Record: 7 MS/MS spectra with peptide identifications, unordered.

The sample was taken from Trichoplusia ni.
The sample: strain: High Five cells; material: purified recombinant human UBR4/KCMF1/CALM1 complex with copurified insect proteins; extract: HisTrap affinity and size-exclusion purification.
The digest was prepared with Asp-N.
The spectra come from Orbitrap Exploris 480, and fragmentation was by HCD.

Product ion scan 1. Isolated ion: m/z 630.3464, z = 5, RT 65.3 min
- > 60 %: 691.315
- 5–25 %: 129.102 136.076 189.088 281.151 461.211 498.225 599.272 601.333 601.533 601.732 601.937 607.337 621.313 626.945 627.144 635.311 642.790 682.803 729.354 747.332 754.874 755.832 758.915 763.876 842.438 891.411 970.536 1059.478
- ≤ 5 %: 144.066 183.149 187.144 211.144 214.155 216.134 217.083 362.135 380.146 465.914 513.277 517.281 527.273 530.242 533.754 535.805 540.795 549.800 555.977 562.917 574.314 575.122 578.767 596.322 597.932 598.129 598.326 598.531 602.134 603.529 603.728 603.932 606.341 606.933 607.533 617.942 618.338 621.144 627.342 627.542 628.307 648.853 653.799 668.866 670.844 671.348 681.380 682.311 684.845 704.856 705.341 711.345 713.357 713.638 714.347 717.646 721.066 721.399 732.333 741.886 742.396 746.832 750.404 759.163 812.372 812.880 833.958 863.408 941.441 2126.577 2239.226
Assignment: DNRELTLKQIAAESKSKAIADKAKEQYV
ID confidence: 90%
Lower-ranked matches: -
Precursor error: +0.7 ppm
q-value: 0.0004
Species: Trichoplusia ni
Neutral mass: 3146.696 Da
Peak labels: y2 281.151, y11^2+ 618.338, y15^3+ 555.977, b5 628.307, b6 729.354, b7 842.438, b8 970.536, b9^2+ 549.800, b10^2+ 606.341, b6-H2O 711.345, b9-H2O^2+ 540.795, b12-NH3^2+ 668.866, p-NH3^5+ 626.945, imm(Y) 136.076, p-NH3^5+ iso1 627.144, p-NH3^5+ iso2 627.342, p-NH3^5+ iso3 627.542

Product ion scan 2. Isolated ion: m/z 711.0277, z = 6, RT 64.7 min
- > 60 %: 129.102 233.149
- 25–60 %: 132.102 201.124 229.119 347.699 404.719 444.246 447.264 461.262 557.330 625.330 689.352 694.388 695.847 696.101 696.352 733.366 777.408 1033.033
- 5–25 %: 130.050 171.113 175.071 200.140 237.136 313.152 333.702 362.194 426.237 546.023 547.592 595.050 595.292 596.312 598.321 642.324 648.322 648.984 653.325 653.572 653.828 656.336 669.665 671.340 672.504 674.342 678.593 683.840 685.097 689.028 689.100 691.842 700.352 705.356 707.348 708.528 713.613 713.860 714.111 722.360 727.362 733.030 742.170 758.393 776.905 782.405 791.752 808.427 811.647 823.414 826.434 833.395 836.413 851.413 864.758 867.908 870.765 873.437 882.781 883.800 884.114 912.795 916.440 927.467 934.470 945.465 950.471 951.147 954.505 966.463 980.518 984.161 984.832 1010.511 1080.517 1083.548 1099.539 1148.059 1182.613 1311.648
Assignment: DSKLIHNLVNDQHTNSDHKPTNTVAAVEVENNKHVETL
ID confidence: 99%
Lower-ranked matches: -
Precursor error: +1.5 ppm
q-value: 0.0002
Neutral mass: 4260.123 Da
Peak labels: y1 132.102, y2 233.149, y3 362.194, y4 461.262, y5 598.321, y8 954.505, y9 1083.548, y10 1182.613, y11 1311.648, y11^2+ 656.336, y14^2+ 776.905, y15^2+ 826.434, y19^2+ 1033.033, y19^3+ 689.028, y21^3+ 777.408, y24^3+ 882.781, y25^3+ 916.440, b4 444.246, b5 557.330, b6 694.388, b6^2+ 347.699, b7 808.427, b7^2+ 404.719, b11^2+ 625.330, b12^2+ 689.352, b17^2+ 966.463, b19^3+ 733.030, b23^3+ 870.765, b25^3+ 927.467, b26^3+ 951.147, b27^3+ 984.161, b3-H2O 313.152, b4-H2O 426.237, a2 175.071, VA internal 171.113, TV internal 201.124, VE internal 229.119, HV internal 237.136, b19^3+ iso1 733.366

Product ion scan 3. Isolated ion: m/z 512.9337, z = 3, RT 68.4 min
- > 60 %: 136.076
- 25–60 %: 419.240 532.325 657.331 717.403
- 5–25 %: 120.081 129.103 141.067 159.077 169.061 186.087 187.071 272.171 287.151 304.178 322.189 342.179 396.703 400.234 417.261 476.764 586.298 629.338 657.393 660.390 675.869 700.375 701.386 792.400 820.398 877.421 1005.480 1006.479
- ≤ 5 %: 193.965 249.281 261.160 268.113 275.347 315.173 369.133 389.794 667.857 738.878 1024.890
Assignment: DAVRSGAYGQLFRP
ID confidence: 99%
Lower-ranked matches: -
Precursor error: -3.4 ppm
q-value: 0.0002
Neutral mass: 1535.779 Da
Peak labels: y2 272.171, y3 419.240, y4 532.325, y5 660.390, y6 717.403, y12^2+ 675.869, b2 187.071, b6 586.298, b7 657.331, b8 820.398, b9 877.421, b10 1005.480, y6-NH3 700.375, b2-H2O 169.061, a2 159.077, a7 629.338, a8 792.400, GQ internal 186.087, LF internal 261.160, FR internal 304.178, VRSG internal 400.234, LFR internal 417.261, imm(F) 120.081, imm(Y) 136.076, b10 iso1 1006.479

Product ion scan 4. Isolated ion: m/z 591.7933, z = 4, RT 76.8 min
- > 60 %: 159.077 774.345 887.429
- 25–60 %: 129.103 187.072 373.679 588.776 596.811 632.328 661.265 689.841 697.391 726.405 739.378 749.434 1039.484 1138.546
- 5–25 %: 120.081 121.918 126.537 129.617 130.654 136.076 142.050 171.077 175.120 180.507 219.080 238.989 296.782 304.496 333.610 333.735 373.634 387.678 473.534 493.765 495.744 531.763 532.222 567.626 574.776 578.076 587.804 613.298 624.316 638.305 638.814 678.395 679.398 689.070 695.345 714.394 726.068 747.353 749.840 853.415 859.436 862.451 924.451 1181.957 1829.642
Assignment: DMERELLVDAPRAPSASADHIA
ID confidence: 90%
Lower-ranked matches: -
Precursor error: -4.2 ppm
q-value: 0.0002
Species: Trichoplusia ni
Neutral mass: 2363.144 Da
Peak labels: y6 613.298, y12^2+ 596.811, y13^2+ 632.328, y14^2+ 689.841, y15^2+ 739.378, b4 532.222, b5 661.265, b6 774.345, b6^2+ 387.678, b7 887.429, y12-H2O^2+ 587.804, a2 219.080, a7 859.436

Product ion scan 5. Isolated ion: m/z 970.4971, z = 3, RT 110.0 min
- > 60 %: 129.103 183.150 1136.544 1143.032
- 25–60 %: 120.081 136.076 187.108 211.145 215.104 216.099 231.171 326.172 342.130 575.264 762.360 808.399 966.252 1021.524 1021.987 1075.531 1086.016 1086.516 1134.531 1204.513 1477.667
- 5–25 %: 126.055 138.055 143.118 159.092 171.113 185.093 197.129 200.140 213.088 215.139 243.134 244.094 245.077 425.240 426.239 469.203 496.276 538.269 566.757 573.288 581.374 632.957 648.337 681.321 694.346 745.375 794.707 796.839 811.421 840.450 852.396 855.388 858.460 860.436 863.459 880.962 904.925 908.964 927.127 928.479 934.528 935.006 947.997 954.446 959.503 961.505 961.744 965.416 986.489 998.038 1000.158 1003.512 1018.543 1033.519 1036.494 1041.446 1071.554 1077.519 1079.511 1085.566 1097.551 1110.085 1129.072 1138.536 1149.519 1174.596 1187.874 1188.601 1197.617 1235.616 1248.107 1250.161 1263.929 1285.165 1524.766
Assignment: DVTKEATLYDPEDPKNPEQNPLLAVL
ID confidence: 90%
Lower-ranked matches: -
Precursor error: -0.4 ppm
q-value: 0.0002
Species: Trichoplusia ni
Neutral mass: 2908.469 Da
Peak labels: y2 231.171, b2 215.104, b5 573.288, b7 745.375, b8 858.460, b9 1021.524, b10 1136.544, b13 1477.667, b18^2+ 1021.987, b19^2+ 1086.016, b20^2+ 1143.032, b22^2+ 1248.107, b4-H2O 426.239, b8-H2O 840.450, b9-H2O 1003.512, b20-NH3^2+ 1134.531, a2 187.108, DPE internal 342.130, NPEQ internal 469.203, PEDPKN internal 681.321, imm(Y) 136.076, b19^2+ iso1 1086.516

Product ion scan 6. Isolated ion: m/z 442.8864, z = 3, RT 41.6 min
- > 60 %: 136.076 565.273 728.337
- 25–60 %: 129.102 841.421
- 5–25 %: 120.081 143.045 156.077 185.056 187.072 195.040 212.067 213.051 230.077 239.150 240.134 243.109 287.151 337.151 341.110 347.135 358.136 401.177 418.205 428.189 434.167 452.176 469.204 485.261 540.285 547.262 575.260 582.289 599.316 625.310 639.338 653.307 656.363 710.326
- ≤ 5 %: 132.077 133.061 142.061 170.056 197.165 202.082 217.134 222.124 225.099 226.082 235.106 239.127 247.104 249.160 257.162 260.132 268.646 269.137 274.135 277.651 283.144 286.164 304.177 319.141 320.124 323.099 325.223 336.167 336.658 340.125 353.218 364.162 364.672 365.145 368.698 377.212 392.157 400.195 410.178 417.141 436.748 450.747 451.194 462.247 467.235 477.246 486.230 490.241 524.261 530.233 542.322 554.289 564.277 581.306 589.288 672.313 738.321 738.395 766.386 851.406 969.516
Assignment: DNQKIYFRGEG
ID confidence: 99%
Lower-ranked matches: -
Precursor error: +0.7 ppm
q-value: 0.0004
Species: Trichoplusia ni
Neutral mass: 1325.637 Da
Peak labels: y4 418.205, y5 565.273, y5^2+ 283.144, y6 728.337, y6^2+ 364.672, y7 841.421, y8 969.516, y8^2+ 485.261, b2 230.077, b3 358.136, b4 486.230, b5 599.316, y2-H2O 187.072, y4-H2O 400.195, y4-NH3 401.177, y5-H2O 547.262, y5-H2O^2+ 274.135, y6-H2O 710.326, y9-H2O^2+ 540.285, b2-H2O 212.067, b2-NH3 213.051, b3-H2O 340.125, b3-NH3 341.110, b4-NH3 469.204, b4-NH3^2+ 235.106, b5-H2O 581.306, b5-NH3 582.289, a2 202.082, NQ internal 243.109, QK internal 257.162, FR internal 304.177, FRGE internal 490.241, YFRG internal 524.261, imm(F) 120.081, imm(Y) 136.076

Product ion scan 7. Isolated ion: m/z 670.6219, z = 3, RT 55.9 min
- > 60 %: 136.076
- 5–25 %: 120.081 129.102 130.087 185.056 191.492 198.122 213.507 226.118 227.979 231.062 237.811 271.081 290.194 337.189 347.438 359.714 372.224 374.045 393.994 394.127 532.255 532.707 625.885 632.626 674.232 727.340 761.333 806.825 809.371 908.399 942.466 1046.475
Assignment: DDYYAHSLHFNDC(+57.02)PQK
ID confidence: 90%
Lower-ranked matches: -
Precursor error: +3.2 ppm
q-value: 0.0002
Species: Trichoplusia ni
Neutral mass: 2008.844 Da
Peak labels: y3 372.224, y4 532.255, y6 761.333, y7 908.399, y12^2+ 727.340, b2 231.062, b3 394.127, y1-H2O 129.102, y1-NH3 130.087, PQ internal 226.118, imm(F) 120.081, imm(Y) 136.076